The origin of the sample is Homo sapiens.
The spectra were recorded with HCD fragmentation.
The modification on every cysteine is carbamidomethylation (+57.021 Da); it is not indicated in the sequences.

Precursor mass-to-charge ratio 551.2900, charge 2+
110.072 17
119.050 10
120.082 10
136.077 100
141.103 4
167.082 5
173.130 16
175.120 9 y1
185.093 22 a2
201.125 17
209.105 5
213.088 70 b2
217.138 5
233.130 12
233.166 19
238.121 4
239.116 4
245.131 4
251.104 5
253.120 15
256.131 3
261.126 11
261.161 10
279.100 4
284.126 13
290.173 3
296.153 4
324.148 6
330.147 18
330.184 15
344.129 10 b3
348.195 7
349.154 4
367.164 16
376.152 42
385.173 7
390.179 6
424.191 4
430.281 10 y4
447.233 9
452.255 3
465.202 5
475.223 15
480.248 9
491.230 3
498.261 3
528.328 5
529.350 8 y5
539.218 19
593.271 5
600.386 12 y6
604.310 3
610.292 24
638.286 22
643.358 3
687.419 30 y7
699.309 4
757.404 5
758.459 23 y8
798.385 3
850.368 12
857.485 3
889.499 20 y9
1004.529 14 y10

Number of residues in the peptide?
Number of residues: 11.

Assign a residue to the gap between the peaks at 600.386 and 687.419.
The spacing comes out at 87.033. That corresponds to serine (S), residue mass 87.032.

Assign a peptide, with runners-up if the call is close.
{"PDMASAVAAIR": "secure, 99%"}

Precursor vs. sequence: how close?
The mass error is +0.6 ppm, as the calculated m/z is 551.2897.

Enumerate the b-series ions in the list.
b2 and b3.